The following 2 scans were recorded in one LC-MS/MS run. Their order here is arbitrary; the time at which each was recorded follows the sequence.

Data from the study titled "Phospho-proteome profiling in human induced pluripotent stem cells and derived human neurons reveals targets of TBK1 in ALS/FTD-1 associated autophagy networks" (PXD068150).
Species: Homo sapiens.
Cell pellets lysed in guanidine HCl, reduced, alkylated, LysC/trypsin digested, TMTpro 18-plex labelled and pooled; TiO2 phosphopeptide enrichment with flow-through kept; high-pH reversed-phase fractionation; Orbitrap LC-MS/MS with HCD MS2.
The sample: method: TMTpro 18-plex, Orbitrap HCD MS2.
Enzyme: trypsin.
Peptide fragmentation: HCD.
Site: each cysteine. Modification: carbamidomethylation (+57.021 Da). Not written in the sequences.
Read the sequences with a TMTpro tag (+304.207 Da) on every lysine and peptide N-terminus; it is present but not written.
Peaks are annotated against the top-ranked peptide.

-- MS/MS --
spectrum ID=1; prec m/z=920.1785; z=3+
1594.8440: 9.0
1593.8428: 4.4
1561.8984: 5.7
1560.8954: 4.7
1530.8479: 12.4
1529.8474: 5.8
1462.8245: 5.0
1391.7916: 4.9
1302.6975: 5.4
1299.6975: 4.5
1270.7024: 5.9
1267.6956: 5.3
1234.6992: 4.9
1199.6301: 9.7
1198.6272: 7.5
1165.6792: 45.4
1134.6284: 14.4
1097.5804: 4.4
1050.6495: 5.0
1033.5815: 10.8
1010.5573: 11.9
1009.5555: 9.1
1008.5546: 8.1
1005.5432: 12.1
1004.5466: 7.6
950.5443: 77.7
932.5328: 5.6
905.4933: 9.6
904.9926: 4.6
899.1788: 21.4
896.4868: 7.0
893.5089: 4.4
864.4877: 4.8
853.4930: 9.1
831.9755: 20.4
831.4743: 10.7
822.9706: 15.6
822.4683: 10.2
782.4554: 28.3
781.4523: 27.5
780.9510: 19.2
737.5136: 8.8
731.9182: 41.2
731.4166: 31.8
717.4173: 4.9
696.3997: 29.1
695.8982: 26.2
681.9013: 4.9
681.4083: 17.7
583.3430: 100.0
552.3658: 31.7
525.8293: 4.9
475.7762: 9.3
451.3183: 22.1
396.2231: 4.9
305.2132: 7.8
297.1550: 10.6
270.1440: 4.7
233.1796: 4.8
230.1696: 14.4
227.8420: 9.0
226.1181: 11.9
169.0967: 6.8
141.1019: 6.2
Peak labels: 451.3183 (y1) | 552.3658 (y2) | 681.4083 (y3) | 782.4554 (y4) | 853.4930 (y5) | 950.5443 (y6) | 475.7762 (y6++) | 1097.5804 (y7) | 1198.6272 (y8) | 1593.8428 (y12) | 737.5136 (b1) | 1050.6495 (b4) | 525.8293 (b4++) | 1165.6792 (b5) | 583.3430 (b5++) | 695.8982 (b7++) | 731.4166 (b8++) | 1560.8954 (b9) | 780.9510 (b9++) | 831.4743 (b10++) | 904.9926 (b11++) | 932.5328 (y6-H2O) | 1033.5815 (y7-CH4SO) | 1134.6284 (y8-CH4SO) | 1529.8474 (y12-CH4SO) | 822.4683 (b10-H2O++) | 896.4868 (b11-NH3++) | 141.1019 (int. PA-CO) | 169.0967 (int. PA) | 226.1181 (int. PQ) | 270.1440 (int. PAT) | 297.1550 (int. PQA) | 396.2231 (int. PQAV) | 305.2132 (tag ion) | 696.3997 (b7++ M+1) | 731.9182 (b8++ M+1) | 781.4523 (b9++ M+1) | 822.9706 (b10-H2O++ M+1) | 831.9755 (b10++ M+1) | 905.4933 (b11++ M+1) | 1199.6301 (y8 M+1) | 1561.8984 (b9 M+1)
Peptide candidates:
1. KQNADPQAVTM[Oxidation]PATETK - 0.99
RT: 108.9 min

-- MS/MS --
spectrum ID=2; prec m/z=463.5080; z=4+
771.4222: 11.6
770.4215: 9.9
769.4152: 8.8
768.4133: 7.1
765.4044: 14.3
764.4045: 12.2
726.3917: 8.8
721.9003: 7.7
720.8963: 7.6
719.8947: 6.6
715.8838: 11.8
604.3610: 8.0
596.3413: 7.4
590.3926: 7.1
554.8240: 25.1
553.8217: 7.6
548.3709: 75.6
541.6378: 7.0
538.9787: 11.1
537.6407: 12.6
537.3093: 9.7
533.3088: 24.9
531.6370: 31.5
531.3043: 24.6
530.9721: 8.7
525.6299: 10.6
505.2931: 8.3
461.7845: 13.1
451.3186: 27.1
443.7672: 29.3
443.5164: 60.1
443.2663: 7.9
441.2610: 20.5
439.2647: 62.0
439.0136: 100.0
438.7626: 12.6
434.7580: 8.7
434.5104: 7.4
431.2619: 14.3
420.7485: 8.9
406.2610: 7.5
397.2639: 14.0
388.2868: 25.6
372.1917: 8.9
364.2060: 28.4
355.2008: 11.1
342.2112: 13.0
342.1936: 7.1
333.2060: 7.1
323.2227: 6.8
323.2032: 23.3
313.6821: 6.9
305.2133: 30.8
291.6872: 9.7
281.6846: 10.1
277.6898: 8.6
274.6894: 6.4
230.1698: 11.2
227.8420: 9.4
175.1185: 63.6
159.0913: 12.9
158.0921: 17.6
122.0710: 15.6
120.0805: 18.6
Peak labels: 175.1185 (y1) | 397.2639 (y4++) | 461.7845 (y5++) | 554.8240 (y6++) | 406.2610 (b1) | 281.6846 (b2++) | 372.1917 (b3++) | 158.0921 (y1-NH3) | 590.3926 (y2-NH3) | 596.3413 (y7-H3PO4++) | 323.2032 (b3-H3PO4++) | 439.0136 (prec-H3PO4++++) | 159.0913 (W immonium) | 305.2133 (tag ion) | 439.2647 (prec-H3PO4++++ M+1)
Peptide candidates:
1. TRT[Phospho]WESVKR - 0.98
RT: 102.1 min